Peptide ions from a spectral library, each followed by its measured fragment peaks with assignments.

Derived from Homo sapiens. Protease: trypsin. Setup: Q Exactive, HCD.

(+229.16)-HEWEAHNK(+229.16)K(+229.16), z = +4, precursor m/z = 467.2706
    mz:132.08 y:6
    mz:159.09 y:70 ion:Imm-W
    mz:170.12 y:6
    mz:173.15 y:4
    mz:175.12 y:22
    mz:175.16 y:7
    mz:176.16 y:12
    mz:181.11 y:7 ion:internal AH-CO
    mz:188.16 y:8
    mz:209.10 y:11 ion:internal AH
    mz:230.17 y:74 ion:cleaved tag
    mz:234.64 y:4
    mz:248.18 y:12
    mz:255.14 y:8
    mz:312.17 y:6
    mz:318.68 y:8
    mz:327.68 y:21
    mz:328.88 y:28 ion:y4 3+
    mz:332.67 y:8 ion:b3-H2O 2+
    mz:339.23 y:14 ion:a1
    mz:341.68 y:16 ion:b3 2+
    mz:367.23 y:57 ion:b1
    mz:367.27 y:20 ion:y2 2+
    mz:376.28 y:33 ion:y1
    mz:406.20 y:20 ion:b4 2+
    mz:414.26 y:6
    mz:415.78 y:7 ion:y3-NH3 2+
    mz:423.79 y:8
    mz:424.29 y:100 ion:y3 2+
    mz:445.26 y:6
    mz:472.31 y:4 ion:internal NK(+229.16)
    mz:473.26 y:20
    mz:492.32 y:7
    mz:492.82 y:67 ion:y4 2+
    mz:496.27 y:73 ion:b2
    mz:519.24 y:11
    mz:528.34 y:40 ion:y5 2+
    mz:564.64 y:6
    mz:570.32 y:6
    mz:572.32 y:9
    mz:576.41 y:6
    mz:583.86 y:13 ion:y6-H2O 2+
    mz:588.29 y:10
    mz:592.86 y:13 ion:y6 2+
    mz:604.30 y:6
    mz:632.33 y:12
    mz:654.35 y:8
    mz:661.32 y:8
    mz:682.35 y:17 ion:b3
    mz:685.90 y:6 ion:y7 2+
    mz:689.45 y:10
    mz:690.45 y:21
    mz:693.46 y:9
    mz:776.37 y:7
    mz:777.37 y:22
    mz:780.38 y:9
    mz:783.40 y:9 ion:a4
    mz:811.39 y:29 ion:b4
    mz:826.51 y:9
    mz:827.51 y:10
    mz:882.43 y:18 ion:b5
    mz:897.55 y:4
    mz:898.55 y:7
    mz:1027.59 y:7
Posterior probability: 0.99

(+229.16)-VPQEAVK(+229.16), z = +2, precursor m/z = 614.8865
    mz:136.08 y:2
    mz:147.08 y:6
    mz:167.08 y:1
    mz:173.15 y:8
    mz:175.12 y:6
    mz:176.16 y:1
    mz:186.15 y:4
    mz:198.12 y:1 ion:internal PQ-CO
    mz:212.10 y:7
    mz:226.12 y:10 ion:internal PQ
    mz:229.17 y:5
    mz:229.19 y:1
    mz:230.17 y:100 ion:cleaved tag
    mz:248.18 y:16
    mz:287.19 y:2
    mz:301.24 y:46 ion:a1
    mz:325.19 y:4
    mz:328.23 y:1
    mz:329.24 y:40 ion:b1
    mz:355.16 y:6 ion:internal PQE
    mz:365.24 y:2
    mz:376.28 y:29 ion:y1
    mz:409.75 y:1
    mz:426.20 y:8 ion:internal PQEA
    mz:450.77 y:5 ion:y6 2+
    mz:457.30 y:2
    mz:466.26 y:7
    mz:475.34 y:12 ion:y2
    mz:493.25 y:1
    mz:502.25 y:18
    mz:502.29 y:2
    mz:515.81 y:6
    mz:525.27 y:5 ion:internal PQEAV
    mz:546.38 y:14 ion:y3
    mz:550.35 y:2
    mz:550.85 y:5
    mz:554.35 y:2 ion:b3
    mz:583.33 y:7
    mz:593.80 y:2
    mz:595.29 y:6
    mz:607.80 y:6
    mz:650.35 y:5
    mz:657.41 y:2 ion:y4-H2O
    mz:675.42 y:12 ion:y4
    mz:683.39 y:4 ion:b4
    mz:694.36 y:1
    mz:746.42 y:7
    mz:751.38 y:1
    mz:754.43 y:4 ion:b5
    mz:803.48 y:4 ion:y5
    mz:804.50 y:1
    mz:848.38 y:5
    mz:866.41 y:7
    mz:875.50 y:4
    mz:899.53 y:2
    mz:900.53 y:62 ion:y6
    mz:944.58 y:2
    mz:986.47 y:1
    mz:995.45 y:2
    mz:1030.62 y:9
    mz:1071.64 y:2
    mz:1073.64 y:4
    mz:1074.65 y:11
    mz:1266.79 y:1
Posterior probability: 0.99

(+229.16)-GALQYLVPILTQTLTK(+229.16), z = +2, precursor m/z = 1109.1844
    mz:183.15 y:6 ion:internal PI-CO
    mz:188.16 y:3
    mz:211.14 y:8 ion:internal PI
    mz:229.17 y:2
    mz:230.11 y:3 ion:internal TQ
    mz:230.17 y:34 ion:cleaved tag
    mz:259.20 y:2 ion:a1
    mz:287.19 y:10 ion:b1
    mz:313.15 y:2
    mz:324.23 y:7 ion:internal PIL
    mz:330.23 y:13 ion:a2
    mz:358.23 y:33 ion:b2
    mz:376.28 y:25 ion:y1
    mz:405.21 y:3 ion:internal LQY
    mz:407.27 y:4
    mz:425.28 y:4 ion:internal PILT
    mz:426.23 y:3
    mz:443.32 y:11 ion:a3
    mz:471.31 y:34 ion:b3
    mz:477.32 y:25 ion:y2
    mz:488.34 y:7
    mz:535.33 y:2
    mz:553.33 y:4 ion:internal PILTQ
    mz:571.38 y:13 ion:a4
    mz:590.41 y:15 ion:y3
    mz:598.37 y:4
    mz:599.37 y:74 ion:b4
    mz:636.37 y:5
    mz:654.38 y:3 ion:internal PILTQT
    mz:691.46 y:18 ion:y4
    mz:718.45 y:3
    mz:734.44 y:23 ion:a5
    mz:749.46 y:2
    mz:761.43 y:3
    mz:762.44 y:79 ion:b5
    mz:801.50 y:2 ion:y5-H2O
    mz:802.49 y:4 ion:y5-NH3
    mz:819.51 y:9 ion:y5
    mz:847.52 y:16 ion:a6
    mz:858.50 y:2 ion:b6-NH3
    mz:874.52 y:6
    mz:875.52 y:100 ion:b6
    mz:920.56 y:18 ion:y6
    mz:946.59 y:10 ion:a7
    mz:957.56 y:2 ion:b7-NH3
    mz:973.58 y:3
    mz:974.59 y:75 ion:b7
    mz:1033.65 y:13 ion:y7
    mz:1086.66 y:2
    mz:1089.67 y:2
    mz:1146.73 y:3 ion:y8
    mz:1184.72 y:6 ion:b9
    mz:1199.75 y:4
    mz:1225.77 y:8 ion:y9-H2O
    mz:1242.78 y:3
    mz:1243.78 y:78 ion:y9
    mz:1297.81 y:3 ion:b10
    mz:1342.85 y:12 ion:y10
    mz:1455.93 y:8 ion:y11
    mz:1619.00 y:6 ion:y12
    mz:1747.06 y:2 ion:y13
    mz:2059.24 y:2
    mz:2060.23 y:4
    mz:2063.24 y:3
Posterior probability: 0.99

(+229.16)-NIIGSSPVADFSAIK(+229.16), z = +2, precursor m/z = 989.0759
    mz:120.08 y:15 ion:Imm-F
    mz:136.08 y:5
    mz:138.06 y:16
    mz:173.15 y:7
    mz:175.12 y:19
    mz:176.16 y:8
    mz:186.15 y:7
    mz:188.16 y:12
    mz:204.09 y:5
    mz:230.17 y:100 ion:cleaved tag
    mz:248.18 y:23
    mz:303.22 y:13
    mz:316.22 y:14 ion:a1
    mz:331.22 y:29
    mz:344.21 y:93 ion:b1
    mz:345.20 y:11
    mz:376.28 y:75 ion:y1
    mz:383.19 y:13 ion:internal PVAD
    mz:429.30 y:42 ion:a2
    mz:435.27 y:7
    mz:444.30 y:16
    mz:457.30 y:84 ion:b2
    mz:489.36 y:27 ion:y2
    mz:515.30 y:13
    mz:515.34 y:5
    mz:542.39 y:8 ion:a3
    mz:560.40 y:22 ion:y3
    mz:561.82 y:11
    mz:570.38 y:47 ion:b3
    mz:627.40 y:29 ion:b4
    mz:630.37 y:29
    mz:647.43 y:15 ion:y4
    mz:662.37 y:8
    mz:686.44 y:7 ion:a5
    mz:707.38 y:8
    mz:714.43 y:26 ion:b5
    mz:771.90 y:8
    mz:773.47 y:10 ion:a6
    mz:783.46 y:11 ion:b6-H2O
    mz:794.50 y:42 ion:y5
    mz:801.47 y:35 ion:b6
    mz:855.44 y:9
    mz:872.49 y:23
    mz:909.53 y:13 ion:y6
    mz:980.56 y:21 ion:y7
    mz:985.58 y:18
    mz:992.49 y:8
    mz:997.59 y:11 ion:b8
    mz:1105.58 y:10
    mz:1176.68 y:28 ion:y9
    mz:1183.65 y:26 ion:b10
    mz:1234.62 y:9
    mz:1263.72 y:8 ion:y10
    mz:1347.71 y:16
    mz:1350.75 y:7 ion:y11
    mz:1407.77 y:25 ion:y12
    mz:1462.74 y:8
    mz:1488.79 y:9 ion:b13
    mz:1520.85 y:11 ion:y13
    mz:1533.77 y:11
    mz:1646.85 y:10
    mz:1819.97 y:21
    mz:1822.02 y:10
    mz:1822.99 y:12
Posterior probability: 0.99

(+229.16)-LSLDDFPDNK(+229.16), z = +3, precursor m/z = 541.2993
    mz:120.08 y:73 ion:Imm-F
    mz:120.09 y:2
    mz:136.08 y:6
    mz:154.09 y:16
    mz:158.09 y:5
    mz:159.08 y:4
    mz:169.13 y:9
    mz:175.12 y:5
    mz:182.08 y:4
    mz:185.09 y:8 ion:internal PD-CO
    mz:188.16 y:6
    mz:197.13 y:5
    mz:203.10 y:4
    mz:209.10 y:4
    mz:213.09 y:14 ion:internal PD
    mz:216.10 y:5
    mz:230.17 y:80 ion:cleaved tag
    mz:231.10 y:3
    mz:248.18 y:52
    mz:280.17 y:4
    mz:287.19 y:6
    mz:301.21 y:6
    mz:315.26 y:10 ion:a1
    mz:328.11 y:4
    mz:329.24 y:2
    mz:330.27 y:4
    mz:334.18 y:2
    mz:343.19 y:4 ion:y4-NH3 2+
    mz:343.25 y:19 ion:b1
    mz:351.70 y:13 ion:y4 2+
    mz:358.27 y:7 ion:y1-H2O
    mz:365.24 y:5
    mz:376.28 y:49 ion:y1
    mz:386.26 y:13
    mz:400.28 y:15
    mz:430.29 y:19 ion:b2
    mz:471.31 y:24
    mz:473.29 y:6 ion:y2-NH3
    mz:489.36 y:21
    mz:490.32 y:38 ion:y2
    mz:513.33 y:4
    mz:515.30 y:10
    mz:533.33 y:20
    mz:543.37 y:8 ion:b3
    mz:586.34 y:5
    mz:587.34 y:6 ion:y3-H2O
    mz:588.32 y:5 ion:y3-NH3
    mz:592.33 y:4
    mz:601.33 y:8
    mz:605.35 y:46 ion:y3
    mz:618.38 y:13
    mz:619.39 y:5
    mz:658.40 y:27 ion:b4
    mz:677.42 y:5
    mz:687.40 y:13
    mz:701.44 y:9
    mz:702.40 y:28 ion:y4
    mz:705.41 y:20
    mz:719.45 y:13
    mz:759.42 y:5
    mz:772.42 y:6
    mz:773.42 y:100 ion:b5
    mz:892.50 y:6 ion:a6
    mz:920.49 y:5 ion:b6
Posterior probability: 0.99

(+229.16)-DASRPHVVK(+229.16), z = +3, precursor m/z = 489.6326
    mz:136.08 y:18
    mz:158.09 y:13
    mz:170.08 y:7
    mz:175.12 y:32
    mz:176.16 y:6
    mz:198.08 y:12
    mz:207.12 y:13
    mz:229.13 y:5
    mz:230.17 y:100 ion:cleaved tag
    mz:235.12 y:17
    mz:248.18 y:74
    mz:273.21 y:6
    mz:287.19 y:5
    mz:294.68 y:14
    mz:316.19 y:7
    mz:345.20 y:21 ion:b1
    mz:356.24 y:7 ion:y4 2+
    mz:358.23 y:14
    mz:376.28 y:75 ion:y1
    mz:390.20 y:6
    mz:398.72 y:5
    mz:407.73 y:7
    mz:416.23 y:5 ion:b2
    mz:418.99 y:6
    mz:424.73 y:8
    mz:438.58 y:5
    mz:438.73 y:30 ion:b6-NH3 2+
    mz:447.24 y:14 ion:b6 2+
    mz:457.30 y:6
    mz:458.24 y:27
    mz:473.28 y:6
    mz:474.27 y:6
    mz:475.34 y:60 ion:y2
    mz:482.78 y:17
    mz:483.96 y:22 ion:precursor-NH3 3+
    mz:487.31 y:18
    mz:493.79 y:15
    mz:496.78 y:5 ion:b7 2+
    mz:503.26 y:14 ion:b3
    mz:515.30 y:6
    mz:520.29 y:8
    mz:541.32 y:5
    mz:546.25 y:6
    mz:561.85 y:20 ion:y8 2+
    mz:573.34 y:5
    mz:574.41 y:34 ion:y3
    mz:596.84 y:5
    mz:615.33 y:14
    mz:617.34 y:16
    mz:619.36 y:15
    mz:633.87 y:5
    mz:642.34 y:16 ion:b4-NH3
    mz:646.37 y:17
    mz:650.40 y:7
    mz:654.88 y:46
    mz:655.38 y:58
    mz:656.88 y:30
    mz:708.88 y:6
    mz:711.47 y:5 ion:y4
    mz:717.40 y:5
    mz:739.39 y:14 ion:b5-NH3
    mz:808.52 y:22 ion:y5
    mz:1150.63 y:20
    mz:1158.64 y:5
Posterior probability: 0.99